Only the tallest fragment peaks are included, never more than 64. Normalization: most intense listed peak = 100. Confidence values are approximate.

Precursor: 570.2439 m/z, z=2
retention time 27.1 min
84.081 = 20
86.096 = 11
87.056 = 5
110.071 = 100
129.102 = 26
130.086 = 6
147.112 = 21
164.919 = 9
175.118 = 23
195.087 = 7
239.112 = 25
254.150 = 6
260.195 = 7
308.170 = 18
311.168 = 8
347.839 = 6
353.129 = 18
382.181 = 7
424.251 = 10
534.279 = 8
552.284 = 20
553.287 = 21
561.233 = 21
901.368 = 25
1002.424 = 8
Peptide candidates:
#1 HTSSSTSVGC[Methylthio]K - 90%
Molecular formula: C43H74N14O18S2; Calculated mass: 1138.4747 Da; Explained intensity: 62%; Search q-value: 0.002; Stretches of unproven order: S3-V8, G9-C10
Fragment ions: immonium K-NH3 (84.081); immonium H (110.071); y1-H2O (129.102); y1-NH3 (130.086); y1 (147.112); b2 (239.112); y3 (353.129); p-H2O^2 (561.233); y9 (901.368); y10 (1002.424)

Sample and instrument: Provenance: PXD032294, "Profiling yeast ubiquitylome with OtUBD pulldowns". The specimen is from Saccharomyces cerevisiae. Conditions of this sample: material: whole cell lysate, affinity pulldown eluate; medium: YPD; time: mid-exponential phase. The digesting enzyme was trypsin. The peptides were measured on Q Exactive.